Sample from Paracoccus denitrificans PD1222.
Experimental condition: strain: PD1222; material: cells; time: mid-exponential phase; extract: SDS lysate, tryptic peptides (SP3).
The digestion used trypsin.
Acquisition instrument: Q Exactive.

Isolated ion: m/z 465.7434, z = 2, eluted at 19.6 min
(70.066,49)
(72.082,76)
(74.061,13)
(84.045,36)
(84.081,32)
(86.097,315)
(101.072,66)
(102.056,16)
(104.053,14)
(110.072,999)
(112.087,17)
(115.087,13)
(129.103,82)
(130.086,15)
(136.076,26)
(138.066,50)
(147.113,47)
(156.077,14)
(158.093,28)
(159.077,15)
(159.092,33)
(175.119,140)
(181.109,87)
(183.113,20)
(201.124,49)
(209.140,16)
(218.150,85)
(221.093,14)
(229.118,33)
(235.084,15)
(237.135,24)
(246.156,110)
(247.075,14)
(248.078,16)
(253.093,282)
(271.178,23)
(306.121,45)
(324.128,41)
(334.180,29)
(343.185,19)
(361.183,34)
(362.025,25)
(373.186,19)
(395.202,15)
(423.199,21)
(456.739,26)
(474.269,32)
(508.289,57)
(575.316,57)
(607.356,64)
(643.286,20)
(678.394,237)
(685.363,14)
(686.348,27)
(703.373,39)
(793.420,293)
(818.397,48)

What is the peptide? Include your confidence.
HDAVGYIR (firm)

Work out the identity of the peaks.
175.119	y1
508.289	y4
607.356	y5
678.394	y6
793.420	y7
253.093	b2
324.128	b3
423.199	b4
643.286	b6
158.093	y1-17
271.178	y2-17
235.084	b2-18
306.121	b3-18
395.202	a4
456.739	prec-18^2
221.093	int. GY
72.082	imm V
86.097	imm L/I
110.072	imm H
112.087	imm R-17
136.076	imm Y

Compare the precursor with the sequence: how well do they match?
Calculated m/z 465.7432 implies an error of +0.4 ppm.